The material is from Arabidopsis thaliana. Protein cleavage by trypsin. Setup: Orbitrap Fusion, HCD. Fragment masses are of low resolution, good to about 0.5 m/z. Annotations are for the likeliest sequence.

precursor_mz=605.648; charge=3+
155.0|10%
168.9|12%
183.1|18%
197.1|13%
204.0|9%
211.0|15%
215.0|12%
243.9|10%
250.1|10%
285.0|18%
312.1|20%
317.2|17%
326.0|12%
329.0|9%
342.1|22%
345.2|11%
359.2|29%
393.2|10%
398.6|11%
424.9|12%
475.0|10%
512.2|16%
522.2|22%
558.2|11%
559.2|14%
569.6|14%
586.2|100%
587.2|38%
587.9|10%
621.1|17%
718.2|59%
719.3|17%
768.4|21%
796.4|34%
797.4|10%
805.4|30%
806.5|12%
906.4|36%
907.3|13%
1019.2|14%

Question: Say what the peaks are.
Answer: {"y3 +MSR": 393.2, "y3 2+": 197.1, "y4 +E": 522.2, "y5 +V": 621.1, "y6 +P": 718.2, "y7 +S": 805.4, "y8 +T": 906.4, "b2 +HF": 285.0, "b3 +G": 342.1, "b5 +PF": 586.2, "b7 +PL": 796.4, "b7 2+": 398.6, "b14-H2O 2+ or a7": 768.4, "b5 M+1": 587.2, "y6 M+1": 719.3, "b7 M+1": 797.4, "y7 M+1": 806.5, "y8 M+1": 907.3}

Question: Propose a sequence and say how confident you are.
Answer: HFGPFPLLTSPVEMSR
P(correct): 99%
Alternative assignments: none found

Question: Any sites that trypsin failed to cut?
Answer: It has none.

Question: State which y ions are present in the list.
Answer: y3, y4, y5, y6, y7 and y8.

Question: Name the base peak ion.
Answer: m/z 586.2 corresponds to b5, i.e. the first 5 residues (HFGPF), charge 1+.